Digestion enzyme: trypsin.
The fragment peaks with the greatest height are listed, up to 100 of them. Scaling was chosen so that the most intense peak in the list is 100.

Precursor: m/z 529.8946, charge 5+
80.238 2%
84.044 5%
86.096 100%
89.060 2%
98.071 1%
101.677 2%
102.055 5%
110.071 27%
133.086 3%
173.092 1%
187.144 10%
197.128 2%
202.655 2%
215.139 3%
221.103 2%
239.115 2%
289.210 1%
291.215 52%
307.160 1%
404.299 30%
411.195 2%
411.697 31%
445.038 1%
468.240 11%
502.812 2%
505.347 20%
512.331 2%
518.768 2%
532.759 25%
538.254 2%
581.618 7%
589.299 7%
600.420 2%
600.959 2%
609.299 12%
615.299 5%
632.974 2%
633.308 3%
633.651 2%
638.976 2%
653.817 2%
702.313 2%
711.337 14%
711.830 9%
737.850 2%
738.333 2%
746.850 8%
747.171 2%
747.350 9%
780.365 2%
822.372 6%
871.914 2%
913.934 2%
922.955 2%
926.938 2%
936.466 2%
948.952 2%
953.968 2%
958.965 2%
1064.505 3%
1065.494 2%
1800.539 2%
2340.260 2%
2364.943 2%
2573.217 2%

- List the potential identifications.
  #1 (itraq4)-RYNEDLELEDAIHTAILTLK(itraq4), probability 0.99

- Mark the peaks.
  imm E-H2O = 84.04; imm L/I = 86.10; imm E = 102.06; imm H = 110.07; internal TA = 173.09; internal LT-CO = 187.14; internal LT-H2O = 197.13; y2^2 = 202.66; internal LT = 215.14; internal HT-H2O = 221.10; internal HT = 239.12; y1 = 291.22; y2 = 404.30; b5^2 = 411.70; b6^2 = 468.24; y3 = 505.35; b7^2 = 532.76; b13^3 = 581.62; b8^2 = 589.30; y4-H2O = 600.42; b14^3 = 615.30; b15^3 = 638.98; b9^2 = 653.82; b10^2 = 711.34; b11-H2O^2 = 737.85; b11-NH3^2 = 738.33; b11^2 = 746.85; b11^2 iso1 = 747.35; b5 = 822.37; b13^2 = 871.91; b14-NH3^2 = 913.93; b15-H2O^2 = 948.95; b7 = 1064.51

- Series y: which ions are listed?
  y1, y2 and y3.